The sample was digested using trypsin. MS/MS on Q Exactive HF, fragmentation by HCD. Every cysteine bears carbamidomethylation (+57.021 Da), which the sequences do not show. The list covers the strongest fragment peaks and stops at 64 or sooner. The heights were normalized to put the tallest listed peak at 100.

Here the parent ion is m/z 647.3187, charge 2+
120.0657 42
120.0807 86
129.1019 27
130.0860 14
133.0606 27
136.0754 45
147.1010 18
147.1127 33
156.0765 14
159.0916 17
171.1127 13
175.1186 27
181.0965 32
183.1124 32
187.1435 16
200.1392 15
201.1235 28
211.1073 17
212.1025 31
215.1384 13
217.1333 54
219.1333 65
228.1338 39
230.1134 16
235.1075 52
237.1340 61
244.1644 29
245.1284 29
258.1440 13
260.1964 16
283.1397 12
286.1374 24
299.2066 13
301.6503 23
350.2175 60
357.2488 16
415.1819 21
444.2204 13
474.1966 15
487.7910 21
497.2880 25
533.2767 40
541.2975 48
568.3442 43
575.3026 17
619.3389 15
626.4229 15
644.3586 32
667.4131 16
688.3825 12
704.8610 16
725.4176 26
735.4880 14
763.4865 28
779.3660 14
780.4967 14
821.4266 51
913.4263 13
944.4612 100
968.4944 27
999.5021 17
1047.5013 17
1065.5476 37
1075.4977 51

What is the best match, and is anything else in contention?
* VHIFFQDGMVT | 0.99

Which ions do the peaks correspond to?
944.4612 -> b8, 120.0807 -> F immonium, 219.1333 -> y2, 237.1340 -> b2, 350.2175 -> b3, 1075.4977 -> b9, 120.0657 -> y1, 644.3586 -> b5, 201.1235 -> y2-H2O, 497.2880 -> b4, 1047.5013 -> a9, 444.2204 -> b7++